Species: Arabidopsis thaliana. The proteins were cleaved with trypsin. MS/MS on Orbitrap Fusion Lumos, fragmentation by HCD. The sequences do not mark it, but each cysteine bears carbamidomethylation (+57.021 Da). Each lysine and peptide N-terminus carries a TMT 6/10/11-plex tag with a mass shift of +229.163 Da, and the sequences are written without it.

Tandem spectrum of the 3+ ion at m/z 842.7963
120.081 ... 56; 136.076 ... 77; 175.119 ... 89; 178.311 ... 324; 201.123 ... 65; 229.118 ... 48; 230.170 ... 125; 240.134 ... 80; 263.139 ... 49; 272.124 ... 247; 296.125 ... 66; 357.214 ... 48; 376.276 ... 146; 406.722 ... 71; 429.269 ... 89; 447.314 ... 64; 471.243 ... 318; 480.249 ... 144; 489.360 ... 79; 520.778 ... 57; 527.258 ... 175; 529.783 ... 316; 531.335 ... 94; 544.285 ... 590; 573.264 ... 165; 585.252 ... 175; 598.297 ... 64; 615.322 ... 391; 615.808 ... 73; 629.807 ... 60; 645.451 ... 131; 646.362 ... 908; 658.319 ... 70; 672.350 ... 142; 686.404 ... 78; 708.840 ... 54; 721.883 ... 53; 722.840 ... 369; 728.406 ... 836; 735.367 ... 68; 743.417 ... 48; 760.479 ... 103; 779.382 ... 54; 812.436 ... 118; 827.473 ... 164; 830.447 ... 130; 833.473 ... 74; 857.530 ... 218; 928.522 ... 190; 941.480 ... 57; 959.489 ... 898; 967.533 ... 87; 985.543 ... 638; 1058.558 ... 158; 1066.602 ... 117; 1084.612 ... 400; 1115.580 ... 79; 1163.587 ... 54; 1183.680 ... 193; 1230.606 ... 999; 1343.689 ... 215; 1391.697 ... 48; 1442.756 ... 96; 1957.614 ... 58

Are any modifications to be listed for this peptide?
Nope.

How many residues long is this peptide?
23 residues long.

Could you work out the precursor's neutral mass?
A neutral mass of 2525.367 Da follows from (m/z − 1.00728) × 3.

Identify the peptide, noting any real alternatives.
TSLDPSEVGDIVVGTVIAPGSQR (prob. 99%)

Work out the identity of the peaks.
175.119 -> y1, 544.285 -> y5, 615.322 -> y6, 728.406 -> y7, 827.473 -> y8, 928.522 -> y9, 985.543 -> y10, 1084.612 -> y11, 1183.680 -> y12, 531.335 -> b3, 646.362 -> b4, 743.417 -> b5, 830.447 -> b6, 959.489 -> b7, 1058.558 -> b8, 1115.580 -> b9, 1230.606 -> b10, 1343.689 -> b11, 1442.756 -> b12, 527.258 -> y5-NH3, 598.297 -> y6-NH3, 967.533 -> y10-H2O, 1066.602 -> y11-H2O, 812.436 -> b6-H2O, 941.480 -> b7-H2O, 201.123 -> int. SL, 229.118 -> int. LD, 272.124 -> int. VGD, 357.214 -> int. VVGT, 585.252 -> int. PSEVGD, 230.170 -> whole tag

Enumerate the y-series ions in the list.
y1, y5, y6, y7, y8, y9, y10, y11 and y12.

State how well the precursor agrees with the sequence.
The mass error is +5.2 ppm, as the calculated m/z is 842.7919.